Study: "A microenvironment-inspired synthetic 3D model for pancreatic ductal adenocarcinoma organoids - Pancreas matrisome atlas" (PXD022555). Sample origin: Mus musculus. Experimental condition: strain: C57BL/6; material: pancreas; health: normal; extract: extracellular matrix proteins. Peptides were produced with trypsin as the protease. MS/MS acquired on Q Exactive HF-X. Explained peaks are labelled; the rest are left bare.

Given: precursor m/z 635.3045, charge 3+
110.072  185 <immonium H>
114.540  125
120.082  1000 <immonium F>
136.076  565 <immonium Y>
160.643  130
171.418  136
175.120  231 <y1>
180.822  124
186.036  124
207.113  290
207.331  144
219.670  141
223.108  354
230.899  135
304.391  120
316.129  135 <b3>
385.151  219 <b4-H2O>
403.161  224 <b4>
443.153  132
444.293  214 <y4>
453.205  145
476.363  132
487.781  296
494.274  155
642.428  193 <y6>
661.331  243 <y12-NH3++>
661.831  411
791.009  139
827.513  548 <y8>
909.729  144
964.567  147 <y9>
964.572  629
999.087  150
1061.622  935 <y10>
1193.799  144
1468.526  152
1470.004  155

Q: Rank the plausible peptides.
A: (pyro)-QGFSYQC(mmts)PHGQVVVAVR
Estimated confidence: 0.99

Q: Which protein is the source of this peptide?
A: Dermatopontin (Dpt, Q9QZZ6), residues 44 to 60.

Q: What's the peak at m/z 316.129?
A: m/z 316.129 is assigned as b3, that is, the first 3 residues (QGF), charge 1+.